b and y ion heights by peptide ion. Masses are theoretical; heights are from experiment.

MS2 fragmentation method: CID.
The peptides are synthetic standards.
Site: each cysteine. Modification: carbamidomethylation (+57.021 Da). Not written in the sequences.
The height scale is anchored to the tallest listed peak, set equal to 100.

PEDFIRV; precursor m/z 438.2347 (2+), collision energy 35
649.367/100 <y5>
379.695/31 <b6++>
778.409/30 <y6>
227.103/27 <b2>
534.340/21 <y4>
342.130/16 <b3>
387.271/11 <y3>
274.187/8 <y2>
489.198/4 <b4>
602.282/2 <b5>
758.383/1 <b6>

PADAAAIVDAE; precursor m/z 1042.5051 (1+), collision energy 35
824.415/100 <b9>
895.452/97 <b10>
610.320/87 <b7>
709.388/79 <b8>
497.235/56 <b6>
426.198/16 <b5>
355.161/11 <b4>
617.314/4 <y6>
759.388/3 <y8>
546.277/2 <y5>
688.351/2 <y7>
874.415/2 <y9>

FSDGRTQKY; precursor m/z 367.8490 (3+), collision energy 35
477.736/100 <y8++>
434.220/73 <y7++>
376.706/24 <y6++>
235.108/9 <b2>
460.733/4 <b8++>
182.081/3 <y1>
332.656/2 <b6++>
350.135/2 <b3>

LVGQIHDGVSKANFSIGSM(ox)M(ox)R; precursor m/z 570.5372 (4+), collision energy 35
689.663/100 <y19+++>
722.686/10 <y20+++>
613.243/7 <y5>
777.407/6 <b15++>
213.160/3 <b2>
518.607/3 <b15+++>
556.222/3 <y4>
833.949/3 <b16++>
307.125/2 <y5++>
726.327/2 <y6>
627.970/1 <y17+++>
733.891/1 <b14++>

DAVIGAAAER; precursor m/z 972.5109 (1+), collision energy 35
857.484/100 <y9>
574.294/2 <y6>
598.320/2 <b7>
669.357/2 <b8>
687.378/2 <y7>
786.447/2 <y8>
527.282/1 <b6>

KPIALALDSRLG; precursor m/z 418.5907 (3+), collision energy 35
547.283/100 <y5>
594.397/94 <b6>
354.244/77 <b7++>
330.687/59 <y6++>
432.257/33 <y4>
523.360/28 <b5>
533.324/25 <b10++>
589.866/24 <b11++>
297.702/17 <b6++>
274.145/16 <y5++>
411.758/16 <b8++>
366.206/13 <y7++>
660.367/11 <y6>
410.276/10 <b4>
707.481/9 <b7>
345.224/7 <y3>
563.335/7 <y11++>
339.239/5 <b3>
455.274/5 <b9++>
514.809/4 <y10++>
189.123/3 <y2>
731.405/3 <y7>
262.184/2 <b5++>
458.267/2 <y9++>
173.116/1 <y3++>
216.632/1 <y4++>
226.155/1 <b2>

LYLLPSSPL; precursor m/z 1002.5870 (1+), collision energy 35
500.271/100 <y5>
774.440/77 <b7>
613.356/22 <y6>
503.323/12 <b4>
687.408/10 <b6>
390.239/8 <b3>
726.440/8 <y7>
316.187/7 <y3>
871.492/5 <b8>
889.503/3 <y8>
600.376/2 <b5>

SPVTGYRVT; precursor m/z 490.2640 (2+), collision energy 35
696.367/100 <y6>
446.748/86 <y8++>
595.320/83 <y5>
385.208/44 <b4>
430.735/42 <b8++>
348.687/39 <y6++>
442.230/36 <b5>
795.436/31 <y7>
398.222/25 <y7++>
538.298/22 <y4>
284.160/17 <b3>
185.092/14 <b2>
375.235/14 <y3>
605.293/14 <b6>
381.201/11 <b7++>
860.462/11 <b8>
761.394/8 <b7>
219.134/3 <y2>
298.164/3 <y5++>

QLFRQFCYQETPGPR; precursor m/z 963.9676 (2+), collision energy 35
1400.642/100 <b10>
527.294/72 <y5>
947.458/53 <y8>
426.246/36 <y4>
1501.689/36 <b11>
1382.616/34 <y11>
1254.557/29 <y10>
843.396/28 <y13++>
1107.489/24 <y9>
784.395/14 <y7>
545.319/10 <b4>
656.336/10 <y6>
1271.599/10 <b9>
820.446/9 <b6>
1752.816/7 <b14>
673.378/5 <b5>
899.938/5 <y14++>
1143.540/5 <b8>
1655.763/5 <b13>
769.862/3 <y12++>
799.875/3 <b12++>
876.912/3 <b14++>
980.477/3 <b7>
329.193/2 <y3>
392.701/2 <y7++>
627.782/2 <y10++>

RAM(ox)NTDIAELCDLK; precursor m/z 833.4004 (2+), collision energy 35
1406.604/100 <b12>
705.298/90 <b6>
961.502/90 <y8>
1018.462/90 <b9>
648.339/70 <y5>
818.383/50 <b7>
1131.546/50 <b10>
260.197/30 <y2>
535.254/30 <y4>
889.420/30 <b8>
1519.688/30 <b13>
375.181/20 <b3>
703.806/20 <b12++>
777.381/20 <y6>
848.418/20 <y7>
1291.577/20 <b11>
760.348/10 <b13++>

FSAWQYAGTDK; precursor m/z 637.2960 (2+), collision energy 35
782.368/100 <y7>
968.447/83 <y8>
1039.484/76 <y9>
654.309/72 <y6>
491.246/34 <y5>
420.209/31 <y4>
783.346/31 <b6>
492.224/24 <b4>
620.283/24 <b5>
520.246/19 <y9++>
854.383/14 <b7>
1126.516/14 <y10>
235.108/12 <b2>
484.727/12 <y8++>
1127.479/12 <b10>
306.145/7 <b3>
563.762/6 <y10++>
262.140/5 <y2>
363.187/5 <y3>
1012.452/5 <b9>
911.405/4 <b8>
391.688/2 <y7++>

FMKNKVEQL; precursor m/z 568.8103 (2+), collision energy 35
503.263/100 <b8++>
730.409/97 <y6>
858.504/96 <y7>
429.756/92 <y7++>
495.276/61 <y8++>
877.460/61 <b7>
748.417/35 <b6>
260.160/22 <y2>
279.116/20 <b2>
649.349/19 <b5>
521.254/17 <b4>
488.271/13 <y4>
616.366/13 <y5>
389.203/9 <y3>
407.211/8 <b3>
439.234/7 <b7++>
308.687/6 <y5++>
325.178/4 <b5++>
989.545/4 <y8>
1005.519/3 <b8>
261.131/2 <b4++>
374.712/2 <b6++>

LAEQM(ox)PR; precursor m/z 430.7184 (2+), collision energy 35
676.308/100 <y5>
547.266/39 <y4>
272.172/38 <y2>
185.128/35 <b2>
338.658/28 <y5++>
747.345/22 <y6>
374.176/18 <y6++>
419.207/18 <y3>
314.171/11 <b3>
589.265/11 <b5>
442.230/3 <b4>